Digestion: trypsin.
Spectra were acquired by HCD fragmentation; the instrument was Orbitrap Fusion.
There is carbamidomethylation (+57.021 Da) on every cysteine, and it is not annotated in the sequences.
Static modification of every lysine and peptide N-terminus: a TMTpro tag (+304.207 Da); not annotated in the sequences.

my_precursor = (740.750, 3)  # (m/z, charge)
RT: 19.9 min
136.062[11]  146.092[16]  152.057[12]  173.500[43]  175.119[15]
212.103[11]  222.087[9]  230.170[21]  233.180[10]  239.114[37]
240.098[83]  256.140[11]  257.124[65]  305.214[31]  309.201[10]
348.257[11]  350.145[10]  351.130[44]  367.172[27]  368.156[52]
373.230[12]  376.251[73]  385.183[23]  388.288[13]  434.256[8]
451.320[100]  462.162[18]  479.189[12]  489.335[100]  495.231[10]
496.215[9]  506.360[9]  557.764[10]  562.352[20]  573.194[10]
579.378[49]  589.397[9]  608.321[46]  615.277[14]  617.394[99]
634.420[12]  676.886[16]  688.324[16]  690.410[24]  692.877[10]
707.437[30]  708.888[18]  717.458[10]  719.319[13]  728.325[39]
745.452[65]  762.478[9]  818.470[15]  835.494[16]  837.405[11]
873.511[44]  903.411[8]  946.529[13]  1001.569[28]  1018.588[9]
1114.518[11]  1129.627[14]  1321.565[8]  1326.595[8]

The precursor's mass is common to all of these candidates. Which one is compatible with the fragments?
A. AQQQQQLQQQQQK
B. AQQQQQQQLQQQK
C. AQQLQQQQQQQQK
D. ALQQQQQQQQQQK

D, which is ALQQQQQQQQQQK.

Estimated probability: 0.99
Labelled peaks: 257.124 [internal-QQ], 305.214 [cleaved tag], 348.257 [a1], 376.251 [b1], 385.183 [internal-QQQ], 451.320 [y1], 489.335 [b2], 562.352 [y2-NH3], 579.378 [y2], 589.397 [a3], 617.394 [b3], 690.410 [y3-NH3], 707.437 [y3], 717.458 [a4], 745.452 [b4], 818.470 [y4-NH3], 835.494 [y4], 873.511 [b5], 946.529 [y5-NH3], 1001.569 [b6], 1129.627 [b7]